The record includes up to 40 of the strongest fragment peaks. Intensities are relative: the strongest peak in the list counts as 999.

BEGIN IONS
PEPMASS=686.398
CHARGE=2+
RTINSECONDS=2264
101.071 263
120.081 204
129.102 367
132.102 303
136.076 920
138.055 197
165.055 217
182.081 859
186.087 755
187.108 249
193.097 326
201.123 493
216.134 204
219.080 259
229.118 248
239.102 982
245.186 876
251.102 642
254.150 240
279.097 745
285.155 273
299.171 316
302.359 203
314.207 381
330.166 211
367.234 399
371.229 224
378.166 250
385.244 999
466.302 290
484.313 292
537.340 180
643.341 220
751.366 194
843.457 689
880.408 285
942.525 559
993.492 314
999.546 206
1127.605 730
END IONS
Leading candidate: SKVEQASLVGQLL
Estimated confidence: firm
Chemical formula: C60H106N16O20
Calculated mass: 1370.7769 Da
Backbone bonds with an ion: 7 of 12
Protein: Large ribosomal subunit protein uL18 (rplR, Q5ZYM7)
Residues: 68-80
Species: Legionella pneumophila
Measured neutral mass: 1370.781 Da
Cleavage: one end was not made by the enzyme
Order not fixed by the main ion series: S1-K2, V3-A6, S7-L8
Peaks accounted for: 101.071 is Q immonium | 132.102 is y_1 | 216.134 is b_2 | 245.186 is y_2 | 285.155 is internal-VGQ | 299.171 is internal-GQL | 371.229 is internal-ASLV | 643.341 is b_6 | 843.457 is b_8 | 942.525 is b_9 | 999.546 is b_10 | 1127.605 is b_11

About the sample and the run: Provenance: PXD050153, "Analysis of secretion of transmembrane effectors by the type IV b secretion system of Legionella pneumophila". In terms of species, the sample is from Legionella pneumophila. Protein cleavage by trypsin. Acquisition details: instrument Q Exactive, fragmentation HCD.